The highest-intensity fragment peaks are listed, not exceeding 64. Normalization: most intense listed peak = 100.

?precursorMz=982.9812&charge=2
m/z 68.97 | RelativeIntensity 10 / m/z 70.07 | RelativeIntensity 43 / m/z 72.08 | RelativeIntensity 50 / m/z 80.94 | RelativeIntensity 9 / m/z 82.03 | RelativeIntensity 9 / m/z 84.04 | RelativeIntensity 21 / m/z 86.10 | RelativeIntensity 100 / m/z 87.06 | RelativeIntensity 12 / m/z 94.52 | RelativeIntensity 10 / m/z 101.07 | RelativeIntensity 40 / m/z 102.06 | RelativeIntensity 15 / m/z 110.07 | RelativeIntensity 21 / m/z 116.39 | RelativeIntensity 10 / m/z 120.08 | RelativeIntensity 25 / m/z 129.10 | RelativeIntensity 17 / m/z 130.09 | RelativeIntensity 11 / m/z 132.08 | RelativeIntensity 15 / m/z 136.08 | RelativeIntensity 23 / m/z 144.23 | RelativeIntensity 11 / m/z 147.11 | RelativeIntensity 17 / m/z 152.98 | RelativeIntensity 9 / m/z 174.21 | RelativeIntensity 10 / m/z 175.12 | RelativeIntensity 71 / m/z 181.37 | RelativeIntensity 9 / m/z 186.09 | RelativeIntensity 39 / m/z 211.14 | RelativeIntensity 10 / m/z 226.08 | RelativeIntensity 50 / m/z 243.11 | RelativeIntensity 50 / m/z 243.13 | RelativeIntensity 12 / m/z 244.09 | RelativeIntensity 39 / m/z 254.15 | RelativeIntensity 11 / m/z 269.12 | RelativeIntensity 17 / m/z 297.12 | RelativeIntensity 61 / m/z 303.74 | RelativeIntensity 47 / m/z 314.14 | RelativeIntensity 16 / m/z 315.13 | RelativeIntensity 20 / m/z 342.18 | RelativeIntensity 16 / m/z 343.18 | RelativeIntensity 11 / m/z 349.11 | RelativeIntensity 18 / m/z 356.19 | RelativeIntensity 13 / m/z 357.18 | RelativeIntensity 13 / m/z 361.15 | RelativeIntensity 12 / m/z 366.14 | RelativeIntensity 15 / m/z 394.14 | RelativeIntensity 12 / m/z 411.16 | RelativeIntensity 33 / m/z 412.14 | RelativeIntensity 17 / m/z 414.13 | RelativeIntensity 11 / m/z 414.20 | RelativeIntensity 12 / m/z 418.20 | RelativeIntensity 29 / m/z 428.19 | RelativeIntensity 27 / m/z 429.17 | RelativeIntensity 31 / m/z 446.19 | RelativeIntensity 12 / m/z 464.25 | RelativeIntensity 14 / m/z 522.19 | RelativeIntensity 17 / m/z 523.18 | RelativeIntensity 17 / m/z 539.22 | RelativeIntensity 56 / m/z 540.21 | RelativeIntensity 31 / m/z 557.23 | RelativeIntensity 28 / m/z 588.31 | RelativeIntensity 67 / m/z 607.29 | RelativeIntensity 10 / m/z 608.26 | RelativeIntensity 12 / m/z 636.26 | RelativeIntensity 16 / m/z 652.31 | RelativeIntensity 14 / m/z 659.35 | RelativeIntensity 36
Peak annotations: 175.12: y1; 418.20: y3; 588.31: y5; 659.35: y6; 244.09: b2; 315.13: b3; 429.17: b4; 557.23: b5; 226.08: b2-H2O; 297.12: b3-H2O; 411.16: b4-H2O; 412.14: b4-NH3; 539.22: b5-H2O; 540.21: b5-NH3; 102.06: a1; 186.09: int NA; 243.11: int NQ; 314.14: int ANQ; 356.19: int NQI; 357.18: int LQD; 428.19: int NANQ; 84.04: Imm-E-H2O; 86.10: Imm-L/I; 87.06: Imm-N; 101.07: Imm-Q; 120.08: Imm-F
Suggested sequence: ENANQIASSLFMAGLQDR [strong]
Elemental formula: C82H133N25O29S | Explained intensity: 61% | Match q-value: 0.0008

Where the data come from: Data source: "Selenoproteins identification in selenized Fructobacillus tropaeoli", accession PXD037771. The sample under study is from Fructobacillus tropaeoli. Sample details: strain: CRL 2034; material: cell-free extract; medium: MRSf; time: 24 h growth; extract: size-exclusion chromatography selenium peak fraction, trypsin digest. The protein sample was treated with trypsin for digestion. The mass spectrometer used was Q Exactive HF, with HCD as the fragmentation method.